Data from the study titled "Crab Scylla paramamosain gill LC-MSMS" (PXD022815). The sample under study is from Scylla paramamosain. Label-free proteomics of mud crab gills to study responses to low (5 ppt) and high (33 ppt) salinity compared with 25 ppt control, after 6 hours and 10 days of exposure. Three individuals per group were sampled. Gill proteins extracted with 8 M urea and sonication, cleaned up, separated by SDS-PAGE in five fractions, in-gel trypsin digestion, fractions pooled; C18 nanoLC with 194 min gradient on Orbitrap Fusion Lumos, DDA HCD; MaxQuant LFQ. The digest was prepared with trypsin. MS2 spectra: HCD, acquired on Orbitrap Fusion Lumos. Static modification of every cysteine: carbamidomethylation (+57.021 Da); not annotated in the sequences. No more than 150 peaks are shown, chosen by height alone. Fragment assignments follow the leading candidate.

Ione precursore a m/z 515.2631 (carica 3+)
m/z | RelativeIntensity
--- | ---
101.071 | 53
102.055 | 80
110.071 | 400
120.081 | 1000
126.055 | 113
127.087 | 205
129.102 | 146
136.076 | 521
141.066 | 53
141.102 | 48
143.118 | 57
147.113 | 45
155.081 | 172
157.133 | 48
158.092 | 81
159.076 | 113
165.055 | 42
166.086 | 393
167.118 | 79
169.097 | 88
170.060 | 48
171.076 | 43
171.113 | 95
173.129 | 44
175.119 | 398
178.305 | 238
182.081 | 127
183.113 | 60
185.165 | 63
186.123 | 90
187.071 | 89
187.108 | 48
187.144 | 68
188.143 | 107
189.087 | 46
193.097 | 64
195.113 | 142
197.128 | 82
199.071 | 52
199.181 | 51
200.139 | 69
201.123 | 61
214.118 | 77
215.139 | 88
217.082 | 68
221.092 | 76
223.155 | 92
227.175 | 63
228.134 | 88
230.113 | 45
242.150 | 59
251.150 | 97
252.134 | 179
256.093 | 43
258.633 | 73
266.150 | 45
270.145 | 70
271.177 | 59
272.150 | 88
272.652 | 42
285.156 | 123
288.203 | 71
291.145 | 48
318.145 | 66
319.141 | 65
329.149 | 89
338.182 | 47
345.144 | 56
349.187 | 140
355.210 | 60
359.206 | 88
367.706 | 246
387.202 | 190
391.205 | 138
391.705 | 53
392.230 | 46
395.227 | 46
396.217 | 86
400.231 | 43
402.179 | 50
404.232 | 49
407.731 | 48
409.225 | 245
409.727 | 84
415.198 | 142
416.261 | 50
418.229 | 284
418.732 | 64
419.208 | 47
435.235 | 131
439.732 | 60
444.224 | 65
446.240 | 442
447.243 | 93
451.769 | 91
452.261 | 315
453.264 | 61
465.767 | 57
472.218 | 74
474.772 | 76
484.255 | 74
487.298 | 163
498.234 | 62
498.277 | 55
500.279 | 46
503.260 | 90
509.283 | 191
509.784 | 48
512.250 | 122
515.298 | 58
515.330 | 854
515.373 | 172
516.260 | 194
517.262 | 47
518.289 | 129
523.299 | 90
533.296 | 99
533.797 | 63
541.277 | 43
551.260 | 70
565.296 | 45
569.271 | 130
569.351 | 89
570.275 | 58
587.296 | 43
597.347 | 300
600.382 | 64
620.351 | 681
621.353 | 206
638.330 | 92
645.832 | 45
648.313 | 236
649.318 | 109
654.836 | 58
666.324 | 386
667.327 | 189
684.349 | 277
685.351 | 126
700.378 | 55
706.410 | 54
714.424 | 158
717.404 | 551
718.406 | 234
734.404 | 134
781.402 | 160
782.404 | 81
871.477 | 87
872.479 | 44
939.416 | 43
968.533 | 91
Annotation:
175.119 → y(1)
419.208 → y(3)
258.633 → y(4)^2
587.296 → y(5)
684.349 → y(6)
781.402 → y(7)
391.205 → y(7)^2
439.732 → y(8)^2
565.296 → y(11)^2
221.092 → b(2)
318.145 → b(3)
415.198 → b(4)
512.250 → b(5)
666.324 → b(7)
158.092 → y(1)-NH3
355.210 → y(3)-CH4SO
402.179 → y(3)-NH3
452.261 → y(4)-CH4SO
523.299 → y(5)-CH4SO
620.351 → y(6)-CH4SO
717.404 → y(7)-CH4SO
359.206 → y(7)-CH4SO^2
407.731 → y(8)-CH4SO^2
871.477 → y(9)-CH4SO
968.533 → y(10)-CH4SO
533.296 → y(11)-CH4SO^2
648.313 → b(7)-H2O
193.097 → a(2)
387.202 → a(4)
484.255 → a(5)
638.330 → a(7)
136.076 → Imm-Y
391.705 → y(7)^2 M+1
453.264 → y(4)-CH4SO M+1
533.797 → y(11)-CH4SO^2 M+1
621.353 → y(6)-CH4SO M+1
649.318 → b(7)-H2O M+1
667.327 → b(7) M+1
685.351 → y(6) M+1
718.406 → y(7)-CH4SO M+1
782.404 → y(7) M+1
872.479 → y(9)-CH4SO M+1
Hits: {"YGPPPPGPPPAPPM[Oxidation]R": "almost certain, 99%"}
Chemical formula: C72H106N18O18S | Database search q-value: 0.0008 | Source protein: RRM domain-containing protein (O3P69_016372, A0AAW0TDX0) | Residues: 132-146 | Organism: Scylla paramamosain | Residues the ladder does not order: Y1-G2, P6-G7, P13-M14